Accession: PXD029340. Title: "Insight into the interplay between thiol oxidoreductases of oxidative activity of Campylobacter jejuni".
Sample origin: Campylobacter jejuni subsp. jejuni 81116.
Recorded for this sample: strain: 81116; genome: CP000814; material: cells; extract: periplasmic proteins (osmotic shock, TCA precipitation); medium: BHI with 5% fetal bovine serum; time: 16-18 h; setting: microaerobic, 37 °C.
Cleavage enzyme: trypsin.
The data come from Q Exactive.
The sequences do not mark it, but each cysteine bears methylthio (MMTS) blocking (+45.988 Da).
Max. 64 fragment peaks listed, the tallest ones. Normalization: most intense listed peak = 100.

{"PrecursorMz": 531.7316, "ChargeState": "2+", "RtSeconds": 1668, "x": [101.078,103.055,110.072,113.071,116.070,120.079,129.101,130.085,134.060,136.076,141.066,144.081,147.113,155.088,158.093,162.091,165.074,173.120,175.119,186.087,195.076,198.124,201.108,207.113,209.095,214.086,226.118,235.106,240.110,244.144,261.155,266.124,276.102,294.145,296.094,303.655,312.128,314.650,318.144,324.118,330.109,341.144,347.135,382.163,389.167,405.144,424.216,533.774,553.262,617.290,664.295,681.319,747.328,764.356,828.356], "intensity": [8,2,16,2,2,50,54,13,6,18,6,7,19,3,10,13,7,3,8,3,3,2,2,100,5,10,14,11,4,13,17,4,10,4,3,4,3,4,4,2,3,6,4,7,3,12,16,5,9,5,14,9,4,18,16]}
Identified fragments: 147.11 (y1+ +K), 261.16 (y2+ +N), 424.22 (y3+ +Y), 553.26 (y4+ +E), 681.32 (y5+ +Q), 828.36 (y6+ +M[+15.9949]), 235.11 (b2+ +SF), 129.10 (y1-H2O+), 130.09 (y1-NH3+), 664.30 (y5-NH3+), 764.36 (y6-CH4SO+), 318.14 (b3-CH4SO+), 207.11 (a2+), 276.10 (int M[+15.9949]Q), 405.14 (int M[+15.9949]QE), 120.08 (imm(F)), 136.08 (imm(Y))
What it could be:
1. SFM[+15.9949]QEYNK (99%)
Modified residues: oxidation on M3
Theoretical neutral mass: 1061.4488 Da
Matched intensity: 65%
Bond coverage: 6 of 7
Observed mass: 1061.449 Da
Order not shown by the fragments: S1-F2